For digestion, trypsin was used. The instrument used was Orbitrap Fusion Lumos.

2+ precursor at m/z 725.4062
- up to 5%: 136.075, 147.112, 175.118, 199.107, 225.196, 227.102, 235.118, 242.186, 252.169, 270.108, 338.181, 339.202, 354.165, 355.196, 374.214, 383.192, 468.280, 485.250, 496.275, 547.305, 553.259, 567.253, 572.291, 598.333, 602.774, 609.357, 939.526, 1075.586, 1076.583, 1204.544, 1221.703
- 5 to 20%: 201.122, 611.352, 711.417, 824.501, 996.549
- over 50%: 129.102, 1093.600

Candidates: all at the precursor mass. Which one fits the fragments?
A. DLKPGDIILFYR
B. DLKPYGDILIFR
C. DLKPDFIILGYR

Pick A, DLKPGDIILFYR.

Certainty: confident
Peak assignments: 136.08 [immonium Y] | 175.12 [y1] | 201.12 [a2] | 242.19 [int(LK)] | 270.11 [int(PGD)] | 338.18 [y2] | 339.20 [b3-H2O] | 383.19 [int(PGDI)] | 485.25 [y3] | 496.28 [int(PGDII)] | 547.31 [y9++] | 598.33 [y4] | 609.36 [int(PGDIIL)] | 611.35 [y10++] | 711.42 [y5] | 824.50 [y6] | 939.53 [y7] | 996.55 [y8] | 1075.59 [y9-H2O] | 1076.58 [y9-NH3] | 1093.60 [y9] | 1221.70 [y10]